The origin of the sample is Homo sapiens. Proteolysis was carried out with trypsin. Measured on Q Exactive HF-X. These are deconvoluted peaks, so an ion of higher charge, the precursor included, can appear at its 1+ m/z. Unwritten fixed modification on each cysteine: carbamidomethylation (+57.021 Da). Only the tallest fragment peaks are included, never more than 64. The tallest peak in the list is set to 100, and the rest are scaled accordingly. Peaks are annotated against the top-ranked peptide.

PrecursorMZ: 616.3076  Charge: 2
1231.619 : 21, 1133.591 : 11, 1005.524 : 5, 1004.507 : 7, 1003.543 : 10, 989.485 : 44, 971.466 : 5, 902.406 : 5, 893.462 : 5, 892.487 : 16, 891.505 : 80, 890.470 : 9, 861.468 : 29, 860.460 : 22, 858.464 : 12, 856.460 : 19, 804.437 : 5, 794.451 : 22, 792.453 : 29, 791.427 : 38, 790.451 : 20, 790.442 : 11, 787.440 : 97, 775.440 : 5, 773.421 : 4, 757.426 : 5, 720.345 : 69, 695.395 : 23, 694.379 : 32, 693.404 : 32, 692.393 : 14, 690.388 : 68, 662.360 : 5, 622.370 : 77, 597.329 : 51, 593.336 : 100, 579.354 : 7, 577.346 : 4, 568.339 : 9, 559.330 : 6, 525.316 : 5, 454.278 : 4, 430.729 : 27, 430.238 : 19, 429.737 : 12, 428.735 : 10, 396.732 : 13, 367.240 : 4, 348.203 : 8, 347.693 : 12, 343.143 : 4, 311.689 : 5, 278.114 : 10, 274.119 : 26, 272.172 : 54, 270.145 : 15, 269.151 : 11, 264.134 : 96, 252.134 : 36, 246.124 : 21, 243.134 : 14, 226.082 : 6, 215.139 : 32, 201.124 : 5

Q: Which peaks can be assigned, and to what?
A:
272.172 → y2
720.345 → y6
989.485 → y9
243.134 → b2
454.278 → y4-H3PO4
525.316 → y5-H3PO4
622.370 → y6-H3PO4
311.689 → y6-H3PO4^2+
693.404 → y7-H3PO4
794.451 → y8-H3PO4
891.505 → y9-H3PO4
971.466 → y9-H2O
662.360 → b7-H2O
775.440 → b8-H2O
215.139 → a2
252.134 → PTA-H2O internal
270.145 → PTA internal

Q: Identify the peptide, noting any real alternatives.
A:
1) LEPTAPALS(ph)PR | 0.99

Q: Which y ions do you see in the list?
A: y2, y6 and y9.

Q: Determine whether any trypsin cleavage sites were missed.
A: Missed cleavages: none.

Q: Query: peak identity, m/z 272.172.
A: Ion: y2. m/z: 272.172. Corresponds to the last 2 residues (PR), charge 1+.